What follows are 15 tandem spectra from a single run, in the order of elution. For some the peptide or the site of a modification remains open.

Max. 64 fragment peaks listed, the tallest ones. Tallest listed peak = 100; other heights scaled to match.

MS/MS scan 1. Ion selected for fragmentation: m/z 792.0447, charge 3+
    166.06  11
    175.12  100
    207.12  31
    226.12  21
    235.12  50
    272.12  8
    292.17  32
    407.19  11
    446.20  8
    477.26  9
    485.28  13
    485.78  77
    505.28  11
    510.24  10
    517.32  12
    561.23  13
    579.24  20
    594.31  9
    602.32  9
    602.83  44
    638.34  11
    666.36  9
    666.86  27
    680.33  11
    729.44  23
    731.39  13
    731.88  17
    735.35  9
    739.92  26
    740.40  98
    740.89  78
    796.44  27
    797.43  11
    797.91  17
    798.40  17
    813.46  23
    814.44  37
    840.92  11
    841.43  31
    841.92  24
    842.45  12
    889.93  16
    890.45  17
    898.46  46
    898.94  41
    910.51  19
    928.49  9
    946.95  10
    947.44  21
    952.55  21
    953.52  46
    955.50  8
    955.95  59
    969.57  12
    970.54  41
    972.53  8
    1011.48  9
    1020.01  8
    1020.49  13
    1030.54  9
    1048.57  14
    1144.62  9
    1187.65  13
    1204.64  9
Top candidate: GDYKDNSDFGAPHPQVQ(deam)SVRR - 70%; GDYKDNSDFGAPHPQ(deam)VQSVRR - 30%
Positional isomers that this scan does not fully resolve.
From protein: Beta-crystallin B2 (Crybb2, P62696); Species: Mus musculus
What each peak is (best match): {"175.12": "y1", "207.12": "int(PH-CO)", "226.12": "int(PQ)", "235.12": "int(PH)", "292.17": "int(YK)", "407.19": "int(DYK)", "446.20": "b4-H2O", "477.26": "y8-NH3^2", "485.78": "y8^2", "517.32": "y4", "561.23": "b5-H2O", "579.24": "b5", "594.31": "y10-NH3^2", "602.83": "y10^2", "638.34": "y11^2", "666.86": "y12^2", "731.39": "y13-H2O^2", "731.88": "y13-NH3^2", "740.40": "y13^2", "797.91": "y14^2", "841.43": "y15^2", "889.93": "y16-NH3^2", "898.46": "y16^2", "946.95": "y17-H2O^2", "947.44": "y17-NH3^2", "953.52": "y8-NH3", "955.95": "y17^2", "970.54": "y8", "1011.48": "y18-NH3^2", "1020.01": "y18^2", "1187.65": "y10-NH3", "1204.64": "y10"}

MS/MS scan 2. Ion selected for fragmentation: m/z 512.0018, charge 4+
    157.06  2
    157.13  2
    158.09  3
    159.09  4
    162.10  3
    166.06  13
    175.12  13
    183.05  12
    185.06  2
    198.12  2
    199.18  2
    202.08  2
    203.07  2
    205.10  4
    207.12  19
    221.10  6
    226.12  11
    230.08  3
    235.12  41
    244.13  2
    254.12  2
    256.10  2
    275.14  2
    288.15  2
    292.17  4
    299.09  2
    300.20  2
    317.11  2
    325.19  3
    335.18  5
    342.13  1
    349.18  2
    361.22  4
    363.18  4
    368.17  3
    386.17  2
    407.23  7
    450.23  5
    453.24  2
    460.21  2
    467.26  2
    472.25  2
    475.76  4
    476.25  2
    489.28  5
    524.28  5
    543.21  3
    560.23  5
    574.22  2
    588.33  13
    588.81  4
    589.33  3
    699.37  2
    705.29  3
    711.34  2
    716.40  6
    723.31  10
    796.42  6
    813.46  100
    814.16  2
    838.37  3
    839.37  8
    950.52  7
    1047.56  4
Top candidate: YKDNSDFGAPHPQVQSVR - 90%
Molecular formula: C89H133N27O29; Theoretical neutral mass: 2043.9763 Da; Error: +0.9 ppm; From protein: Beta-crystallin B2 (Crybb2, P62696); Species: Mus musculus
What each peak is: {"158.09": "y1-NH3", "175.12": "y1", "198.12": "int(PQ-CO)", "202.08": "int(NS)", "205.10": "int(FG)", "207.12": "int(PH-CO)", "226.12": "int(PQ)", "230.08": "int(DN)", "235.12": "int(PH)", "275.14": "b2-NH3", "292.17": "b2", "325.19": "int(PQV)", "361.22": "y3", "363.18": "int(HPQ)", "407.23": "y7^2", "467.26": "y8-NH3^2", "472.25": "y4-NH3", "475.76": "y8^2", "489.28": "y4", "524.28": "y9^2", "699.37": "y6-NH3", "705.29": "b6-H2O", "716.40": "y6", "796.42": "y7-NH3", "813.46": "y7", "950.52": "y8", "1047.56": "y9"}

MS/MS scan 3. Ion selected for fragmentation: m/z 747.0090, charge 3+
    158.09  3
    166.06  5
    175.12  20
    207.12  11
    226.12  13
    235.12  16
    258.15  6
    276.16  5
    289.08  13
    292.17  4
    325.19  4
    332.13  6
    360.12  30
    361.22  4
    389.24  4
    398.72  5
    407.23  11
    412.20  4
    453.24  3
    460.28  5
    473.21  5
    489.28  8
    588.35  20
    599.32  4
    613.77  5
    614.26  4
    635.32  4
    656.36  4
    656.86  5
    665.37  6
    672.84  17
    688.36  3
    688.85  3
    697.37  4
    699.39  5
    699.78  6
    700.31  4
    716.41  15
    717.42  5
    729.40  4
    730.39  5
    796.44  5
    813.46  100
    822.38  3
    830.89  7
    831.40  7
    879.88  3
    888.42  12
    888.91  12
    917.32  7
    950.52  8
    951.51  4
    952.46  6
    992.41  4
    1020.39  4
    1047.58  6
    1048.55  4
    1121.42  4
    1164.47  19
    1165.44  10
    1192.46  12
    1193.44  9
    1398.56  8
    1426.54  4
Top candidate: GDYKDNSDFGAPHPQVQSVR, carrying a sodium ion in place of a proton (+21.982 Da) at an undetermined site - 90%
From protein: Beta-crystallin B2 (Crybb2, P62696); Species: Mus musculus
What each peak is: {"158.09": "y1-NH3", "175.12": "y1", "207.12": "int(PH-CO)", "226.12": "int(PQ)", "235.12": "int(PH)", "292.17": "int(YK)", "325.19": "int(PQV)", "361.22": "y3", "398.72": "y7-NH3^2", "407.23": "y7^2", "453.24": "int(PQVQ)", "489.28": "y4", "588.35": "y5", "699.39": "y6-NH3", "716.41": "y6", "796.44": "y7-NH3", "813.46": "y7", "822.38": "y15-NH3^2", "830.89": "y15^2", "879.88": "y16-NH3^2", "888.42": "y16^2", "917.32": "b8", "950.52": "y8", "952.46": "y17^2", "1047.58": "y9", "1121.42": "b10", "1164.47": "a11", "1192.46": "b11", "1426.54": "b13"}

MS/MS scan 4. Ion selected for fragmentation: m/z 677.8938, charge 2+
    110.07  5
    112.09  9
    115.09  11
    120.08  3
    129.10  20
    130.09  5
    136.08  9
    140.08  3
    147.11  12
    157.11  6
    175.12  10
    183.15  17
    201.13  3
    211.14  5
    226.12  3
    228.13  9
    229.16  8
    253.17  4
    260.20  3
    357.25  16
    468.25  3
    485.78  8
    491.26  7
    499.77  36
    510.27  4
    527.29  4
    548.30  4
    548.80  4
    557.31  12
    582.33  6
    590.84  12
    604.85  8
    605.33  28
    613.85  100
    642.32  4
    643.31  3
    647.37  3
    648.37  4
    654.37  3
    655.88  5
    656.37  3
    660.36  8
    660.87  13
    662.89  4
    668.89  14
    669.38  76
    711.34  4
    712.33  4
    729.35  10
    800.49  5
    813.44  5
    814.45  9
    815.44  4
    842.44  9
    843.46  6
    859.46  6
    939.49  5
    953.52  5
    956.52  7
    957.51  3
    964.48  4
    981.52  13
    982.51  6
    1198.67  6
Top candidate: RTD(-h2o)SLSSLRPIK - 45%; RT(-h2o)DSLSSLRPIK - 25%; RTDS(-h2o)LSSLRPIK - 15%
Positional isomers that this scan does not fully resolve.
From protein: Beta-crystallin B2 (Crybb2, P62696); Species: Mus musculus
What each peak is (best match): {"112.09": "imm(R-NH3)", "129.10": "y1-H2O", "130.09": "y1-NH3", "147.11": "y1", "260.20": "y2", "357.25": "y3", "491.26": "b9-NH3^2", "499.77": "b9^2", "548.30": "b10^2", "548.80": "b10^2 isotope", "590.84": "y11-H2O^2", "604.85": "b11^2", "642.32": "b6", "668.89": "precursor-H2O^2", "669.38": "precursor-NH3^2", "711.34": "b7-H2O", "712.33": "b7-NH3", "729.35": "b7", "800.49": "y7", "842.44": "b8", "981.52": "b9-NH3", "1198.67": "y11"}

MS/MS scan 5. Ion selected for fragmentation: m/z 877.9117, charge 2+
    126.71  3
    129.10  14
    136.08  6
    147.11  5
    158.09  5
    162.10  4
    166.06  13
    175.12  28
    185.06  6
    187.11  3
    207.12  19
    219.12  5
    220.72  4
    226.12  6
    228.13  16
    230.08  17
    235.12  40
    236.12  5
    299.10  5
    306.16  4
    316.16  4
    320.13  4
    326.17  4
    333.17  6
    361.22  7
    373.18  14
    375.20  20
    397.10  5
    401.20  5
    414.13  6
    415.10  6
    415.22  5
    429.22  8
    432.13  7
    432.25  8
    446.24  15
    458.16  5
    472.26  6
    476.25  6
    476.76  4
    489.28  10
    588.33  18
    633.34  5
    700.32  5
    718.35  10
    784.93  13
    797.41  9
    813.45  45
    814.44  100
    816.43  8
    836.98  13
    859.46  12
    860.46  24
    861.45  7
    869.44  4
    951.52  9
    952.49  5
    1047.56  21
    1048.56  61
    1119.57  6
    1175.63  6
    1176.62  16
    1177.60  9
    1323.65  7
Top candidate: DNSDFGAPHPQ(deam)VQSVR - 80%; DNSDFGAPHPQVQ(deam)SVR - 10%
Positional isomers that this scan does not fully resolve.
From protein: Beta-crystallin B2 (Crybb2, P62696); Species: Mus musculus
What each peak is (best match): {"158.09": "y1-NH3", "175.12": "y1", "187.11": "int(SV)", "207.12": "int(PH-CO)", "228.13": "int(VQ)", "230.08": "b2", "235.12": "int(PH)", "299.10": "b3-H2O", "306.16": "int(APH)", "320.13": "int(DFG)", "326.17": "int(PQ(deam)V)", "361.22": "y3", "414.13": "b4-H2O", "415.10": "b4-NH3", "472.26": "y4-NH3", "476.25": "y8^2", "489.28": "y4", "588.33": "y5", "797.41": "y7-NH3", "814.44": "y7", "951.52": "y8", "1048.56": "y9", "1119.57": "y10", "1176.62": "y11", "1323.65": "y12"}

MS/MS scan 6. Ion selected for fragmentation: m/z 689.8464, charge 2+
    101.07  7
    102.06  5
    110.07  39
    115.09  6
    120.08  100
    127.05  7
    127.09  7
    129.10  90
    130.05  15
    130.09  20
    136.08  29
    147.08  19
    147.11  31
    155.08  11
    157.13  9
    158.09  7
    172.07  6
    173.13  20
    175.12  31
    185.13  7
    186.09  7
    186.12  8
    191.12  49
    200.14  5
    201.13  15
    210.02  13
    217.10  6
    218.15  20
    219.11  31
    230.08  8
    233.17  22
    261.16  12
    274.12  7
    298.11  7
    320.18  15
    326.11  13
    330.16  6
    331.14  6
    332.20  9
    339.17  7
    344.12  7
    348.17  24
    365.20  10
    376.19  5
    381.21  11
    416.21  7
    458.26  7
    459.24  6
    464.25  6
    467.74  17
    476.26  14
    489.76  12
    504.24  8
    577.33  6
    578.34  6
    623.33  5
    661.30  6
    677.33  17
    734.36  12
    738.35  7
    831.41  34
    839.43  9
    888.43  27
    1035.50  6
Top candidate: LD(-h2o)HKFDLM(ox)YAK - 85%
Molecular formula: C64H95N15O17S; Theoretical neutral mass: 1377.6751 Da; Error: +2.3 ppm
What each peak is: {"110.07": "imm(H)", "120.08": "imm(F)", "129.10": "y1-H2O", "130.09": "y1-NH3", "136.08": "imm(Y)", "147.11": "y1", "200.14": "y2-H2O", "201.13": "y2-NH3", "218.15": "y2", "320.18": "a3", "348.17": "b3", "376.19": "int(FDL)", "381.21": "y3", "458.26": "b4-H2O", "459.24": "b4-NH3", "476.26": "b4", "623.33": "b5", "738.35": "b6", "839.43": "y7-CH4SO"}

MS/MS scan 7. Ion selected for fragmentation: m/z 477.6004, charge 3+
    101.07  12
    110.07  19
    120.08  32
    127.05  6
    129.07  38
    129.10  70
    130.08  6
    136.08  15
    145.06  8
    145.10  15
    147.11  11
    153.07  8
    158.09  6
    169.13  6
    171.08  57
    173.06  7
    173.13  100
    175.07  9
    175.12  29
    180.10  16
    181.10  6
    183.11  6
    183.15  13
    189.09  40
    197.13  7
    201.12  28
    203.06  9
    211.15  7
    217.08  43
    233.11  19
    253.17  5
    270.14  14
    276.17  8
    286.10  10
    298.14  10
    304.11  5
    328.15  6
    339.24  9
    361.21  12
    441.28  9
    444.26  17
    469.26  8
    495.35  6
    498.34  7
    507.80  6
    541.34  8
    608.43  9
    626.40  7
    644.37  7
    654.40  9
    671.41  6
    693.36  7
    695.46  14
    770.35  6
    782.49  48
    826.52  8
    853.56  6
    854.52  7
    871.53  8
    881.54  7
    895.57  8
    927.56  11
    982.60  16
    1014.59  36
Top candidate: TDSLSSLRPIKVD - 99%
Molecular formula: C61H107N17O22; Theoretical neutral mass: 1429.7777 Da; Error: +1.2 ppm; From protein: Beta-crystallin B2 (Crybb2, P62696); Species: Mus musculus
What each peak is: {"189.09": "a2", "217.08": "b2", "233.11": "y2", "286.10": "b3-H2O", "304.11": "b3", "361.21": "y3", "507.80": "y9^2", "927.56": "y8", "1014.59": "y9"}

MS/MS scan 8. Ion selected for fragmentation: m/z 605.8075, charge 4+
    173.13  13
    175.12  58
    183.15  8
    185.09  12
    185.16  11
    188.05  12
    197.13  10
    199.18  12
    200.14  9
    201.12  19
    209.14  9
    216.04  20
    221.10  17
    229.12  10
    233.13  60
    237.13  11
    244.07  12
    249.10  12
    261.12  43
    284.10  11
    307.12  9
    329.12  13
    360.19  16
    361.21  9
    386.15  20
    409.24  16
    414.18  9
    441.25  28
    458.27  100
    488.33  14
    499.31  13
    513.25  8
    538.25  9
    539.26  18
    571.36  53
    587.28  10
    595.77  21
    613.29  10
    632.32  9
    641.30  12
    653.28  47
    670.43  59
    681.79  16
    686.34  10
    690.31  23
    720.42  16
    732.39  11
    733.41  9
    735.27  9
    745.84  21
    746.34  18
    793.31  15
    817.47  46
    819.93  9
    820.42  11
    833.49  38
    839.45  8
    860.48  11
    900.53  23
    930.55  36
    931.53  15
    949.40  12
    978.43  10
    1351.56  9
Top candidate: M(ox)NLGVGAYRDDN(-nh3)GKPYVLPSVR - 35%
What each peak is: {"175.12": "y1", "185.09": "int(PS)", "233.13": "int(PY-CO)", "244.07": "b2-H2O", "261.12": "int(PY)", "360.19": "int(PYV)", "361.21": "y3", "414.18": "b4-H2O", "441.25": "y4-NH3", "458.27": "y4", "513.25": "b5-H2O", "538.25": "b10-H2O^2", "571.36": "y5", "595.77": "b11-H2O^2", "641.30": "b7-H2O", "653.28": "b12^2", "670.43": "y6", "681.79": "b13^2", "745.84": "b14^2", "833.49": "y7", "930.55": "y8"}

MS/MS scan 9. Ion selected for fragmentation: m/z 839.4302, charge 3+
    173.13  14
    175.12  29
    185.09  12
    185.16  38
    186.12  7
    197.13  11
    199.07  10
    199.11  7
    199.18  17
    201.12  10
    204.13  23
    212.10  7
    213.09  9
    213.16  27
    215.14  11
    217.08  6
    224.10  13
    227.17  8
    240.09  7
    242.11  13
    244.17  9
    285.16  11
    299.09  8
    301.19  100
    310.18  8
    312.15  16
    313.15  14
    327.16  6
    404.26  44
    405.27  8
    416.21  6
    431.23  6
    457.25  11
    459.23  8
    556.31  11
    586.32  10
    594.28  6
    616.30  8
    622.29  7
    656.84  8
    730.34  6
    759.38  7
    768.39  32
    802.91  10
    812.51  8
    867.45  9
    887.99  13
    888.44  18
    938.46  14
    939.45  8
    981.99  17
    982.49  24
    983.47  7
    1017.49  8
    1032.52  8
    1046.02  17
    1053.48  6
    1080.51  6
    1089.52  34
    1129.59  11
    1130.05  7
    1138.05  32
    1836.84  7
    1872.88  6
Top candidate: AAVPSGASTGIYEALELRD(-h2o)NDKTR - 25%; AAVPSGASTGIYEALELRDND(-h2o)KTR - 10%
Positional isomers that this scan does not fully resolve.
What each peak is (best match): {"175.12": "y1", "404.26": "y3", "616.30": "y5-NH3", "656.84": "y11^2", "730.34": "y6", "802.91": "y13^2", "938.46": "y16^2", "981.99": "y17^2", "982.49": "y8-NH3", "1017.49": "y18^2", "1046.02": "y19^2", "1080.51": "y20-H2O^2", "1089.52": "y20^2", "1138.05": "y21^2"}

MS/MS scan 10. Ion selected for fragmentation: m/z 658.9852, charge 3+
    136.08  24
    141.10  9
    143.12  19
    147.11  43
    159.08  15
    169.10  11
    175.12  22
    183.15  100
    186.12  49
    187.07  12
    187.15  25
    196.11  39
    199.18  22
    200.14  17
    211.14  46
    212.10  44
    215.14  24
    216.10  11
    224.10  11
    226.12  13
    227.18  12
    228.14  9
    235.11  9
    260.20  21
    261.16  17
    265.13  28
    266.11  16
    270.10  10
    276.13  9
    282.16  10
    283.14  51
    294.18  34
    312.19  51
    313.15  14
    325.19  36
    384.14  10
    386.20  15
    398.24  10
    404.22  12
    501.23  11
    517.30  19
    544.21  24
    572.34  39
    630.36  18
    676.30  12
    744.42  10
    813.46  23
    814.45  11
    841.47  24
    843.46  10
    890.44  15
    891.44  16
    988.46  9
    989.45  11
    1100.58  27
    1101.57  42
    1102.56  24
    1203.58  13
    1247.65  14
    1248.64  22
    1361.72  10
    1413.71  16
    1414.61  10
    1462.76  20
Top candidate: DATNVGDEGGFAPNILE(me)NK - 40%
What each peak is: {"147.11": "y1", "159.08": "a2", "187.07": "b2", "261.16": "y2", "386.20": "y3-H2O", "501.23": "b5", "744.42": "y6", "841.47": "y7"}

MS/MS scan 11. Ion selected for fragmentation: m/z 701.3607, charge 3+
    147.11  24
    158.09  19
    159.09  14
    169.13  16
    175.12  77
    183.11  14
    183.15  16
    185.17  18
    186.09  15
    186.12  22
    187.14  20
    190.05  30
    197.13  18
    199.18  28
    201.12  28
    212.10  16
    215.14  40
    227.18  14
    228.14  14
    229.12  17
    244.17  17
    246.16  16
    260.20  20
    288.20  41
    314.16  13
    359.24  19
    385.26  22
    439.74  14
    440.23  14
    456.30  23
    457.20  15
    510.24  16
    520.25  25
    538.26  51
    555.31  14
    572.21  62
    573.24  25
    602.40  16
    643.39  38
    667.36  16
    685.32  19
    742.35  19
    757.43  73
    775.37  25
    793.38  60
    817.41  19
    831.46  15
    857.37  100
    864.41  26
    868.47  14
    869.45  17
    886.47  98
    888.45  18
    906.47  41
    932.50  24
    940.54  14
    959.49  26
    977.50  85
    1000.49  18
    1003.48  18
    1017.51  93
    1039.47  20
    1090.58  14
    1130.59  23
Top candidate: M(ox)LVD(-h2o)DIGDVTITNDGATILK - 15%; M(ox)LVDD(-h2o)IGDVTITNDGATILK - 15%
Positional isomers that this scan does not fully resolve.
What each peak is (best match): {"147.11": "y1", "187.14": "y3^2", "197.13": "b2-CH4SO", "260.20": "y2", "602.40": "y6", "685.32": "b6", "742.35": "b7", "831.46": "y8", "857.37": "b8", "932.50": "y9", "1039.47": "b10-H2O"}

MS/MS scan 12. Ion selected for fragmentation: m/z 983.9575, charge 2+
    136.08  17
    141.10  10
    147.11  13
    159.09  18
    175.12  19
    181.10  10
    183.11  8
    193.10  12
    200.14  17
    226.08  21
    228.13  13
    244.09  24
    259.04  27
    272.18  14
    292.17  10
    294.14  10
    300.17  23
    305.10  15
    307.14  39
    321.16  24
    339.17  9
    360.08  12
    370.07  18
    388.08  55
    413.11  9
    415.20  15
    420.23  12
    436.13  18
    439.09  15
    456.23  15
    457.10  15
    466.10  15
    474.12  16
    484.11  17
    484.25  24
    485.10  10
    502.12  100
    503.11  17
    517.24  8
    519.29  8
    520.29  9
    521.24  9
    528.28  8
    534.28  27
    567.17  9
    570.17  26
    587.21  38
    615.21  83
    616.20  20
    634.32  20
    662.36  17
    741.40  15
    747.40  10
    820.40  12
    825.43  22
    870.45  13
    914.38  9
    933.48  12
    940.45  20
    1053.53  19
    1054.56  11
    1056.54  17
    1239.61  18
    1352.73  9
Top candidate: C(pyrocam)DENILWLDYKNIC(cam)K - 75%
What each peak is: {"136.08": "imm(Y)", "147.11": "y1", "159.09": "imm(W)", "200.14": "int(NI-CO)", "228.13": "int(NI)", "244.09": "int(EN)", "259.04": "b2", "272.18": "int(LW-CO)", "300.17": "int(LW)", "307.14": "y2", "360.08": "a3", "370.07": "b3-H2O", "388.08": "b3", "420.23": "y3", "484.11": "b4-H2O", "485.10": "b4-NH3", "502.12": "b4", "517.24": "y4-NH3", "519.29": "int(YKNI)", "528.28": "int(LWLD)", "587.21": "a5", "615.21": "b5", "662.36": "y5", "825.43": "y6", "914.38": "b7", "940.45": "y7", "1053.53": "y8", "1239.61": "y9"}

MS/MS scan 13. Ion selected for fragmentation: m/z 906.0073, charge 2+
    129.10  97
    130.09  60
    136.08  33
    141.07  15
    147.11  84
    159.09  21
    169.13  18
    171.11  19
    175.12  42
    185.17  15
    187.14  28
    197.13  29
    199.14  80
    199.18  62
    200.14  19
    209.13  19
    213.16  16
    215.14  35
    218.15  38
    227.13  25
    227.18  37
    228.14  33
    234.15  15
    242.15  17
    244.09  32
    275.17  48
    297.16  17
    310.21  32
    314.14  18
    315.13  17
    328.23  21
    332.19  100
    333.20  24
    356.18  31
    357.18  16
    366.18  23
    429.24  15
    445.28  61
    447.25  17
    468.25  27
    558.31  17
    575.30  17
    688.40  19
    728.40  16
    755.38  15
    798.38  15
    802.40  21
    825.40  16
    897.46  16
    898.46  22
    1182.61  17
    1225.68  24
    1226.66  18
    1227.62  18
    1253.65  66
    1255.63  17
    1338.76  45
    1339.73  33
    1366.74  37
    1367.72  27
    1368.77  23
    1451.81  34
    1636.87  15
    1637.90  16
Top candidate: (ac)-ALESPERPFLAILGGAK - 80%
What each peak is: {"129.10": "y1-H2O", "130.09": "y1-NH3", "147.11": "y1", "199.14": "a2", "209.13": "b2-H2O", "218.15": "y2", "228.14": "int(LGG)", "275.17": "y3", "332.19": "y4", "356.18": "b3", "445.28": "y5", "825.40": "b7", "1182.61": "b10", "1253.65": "b11", "1366.74": "b12", "1368.77": "y13"}

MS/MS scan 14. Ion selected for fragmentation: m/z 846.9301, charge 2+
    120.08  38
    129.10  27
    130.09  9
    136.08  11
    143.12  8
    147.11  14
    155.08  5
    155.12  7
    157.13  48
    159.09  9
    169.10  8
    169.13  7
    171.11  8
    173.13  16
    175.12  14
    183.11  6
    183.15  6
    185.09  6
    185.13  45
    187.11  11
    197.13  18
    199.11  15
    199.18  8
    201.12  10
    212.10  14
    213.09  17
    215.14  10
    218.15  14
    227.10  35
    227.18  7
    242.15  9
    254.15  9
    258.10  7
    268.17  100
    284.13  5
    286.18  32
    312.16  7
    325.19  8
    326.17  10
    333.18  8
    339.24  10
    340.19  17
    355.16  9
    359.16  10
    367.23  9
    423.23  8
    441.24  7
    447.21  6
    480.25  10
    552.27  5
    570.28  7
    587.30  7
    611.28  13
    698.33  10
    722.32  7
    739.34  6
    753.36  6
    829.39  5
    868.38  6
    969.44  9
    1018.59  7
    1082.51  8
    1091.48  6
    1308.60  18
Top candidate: ALTVPELTQ(deam)QMFDAK - 95%
Molecular formula: C75H121N17O25S; Theoretical neutral mass: 1691.8440 Da; Error: +1.0 ppm
What each peak is: {"120.08": "imm(F)", "129.10": "y1-H2O", "130.09": "y1-NH3", "147.11": "y1", "157.13": "a2", "169.13": "int(VP-CO)", "185.13": "b2", "197.13": "int(VP)", "199.11": "int(PE-CO)", "201.12": "y2-NH3", "215.14": "int(LT)", "218.15": "y2", "227.10": "int(PE)", "268.17": "b3-H2O", "286.18": "b3", "333.18": "y3", "340.19": "int(PEL)", "359.16": "int(TQ(deam)Q)", "367.23": "b4-H2O", "480.25": "y4", "570.28": "int(PELTQ(deam))", "611.28": "y5", "722.32": "y6-NH3", "739.34": "y6", "868.38": "y7", "969.44": "y8", "1082.51": "y9", "1308.60": "y11"}

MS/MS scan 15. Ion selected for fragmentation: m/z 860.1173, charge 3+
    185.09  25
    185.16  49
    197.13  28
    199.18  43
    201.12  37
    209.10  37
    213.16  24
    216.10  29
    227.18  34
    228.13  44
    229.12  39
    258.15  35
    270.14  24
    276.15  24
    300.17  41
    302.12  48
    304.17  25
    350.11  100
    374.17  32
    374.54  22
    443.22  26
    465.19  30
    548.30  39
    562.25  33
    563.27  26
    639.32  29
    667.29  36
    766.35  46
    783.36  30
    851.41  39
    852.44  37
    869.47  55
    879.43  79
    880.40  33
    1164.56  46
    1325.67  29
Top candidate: VIHDN(-nh3)FGIVEGLMTTVHAITATQK - 35%
What each peak is: {"185.16": "a2", "213.16": "b2", "548.30": "y5", "562.25": "b5", "639.32": "b12^2", "766.35": "b7", "852.44": "y8-NH3", "869.47": "y8", "879.43": "b8", "1164.56": "b11"}

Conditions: The biological source of the sample is Mus musculus. The study asks how diabetes changes the retinal proteome and O-glycoproteome in mice. Retinas from streptozotocin-induced diabetic and vehicle-treated control mice were taken 12 weeks after injection and analysed by global GeLC-MS/MS proteomics, with a separate O-glycan enriched workflow. Experimental condition: strain: C57BL/6J; material: retina; extract: global proteome (no glycan enrichment). Proteolytic enzyme: trypsin. Instrument: LTQ Orbitrap Velos; fragmentation: HCD.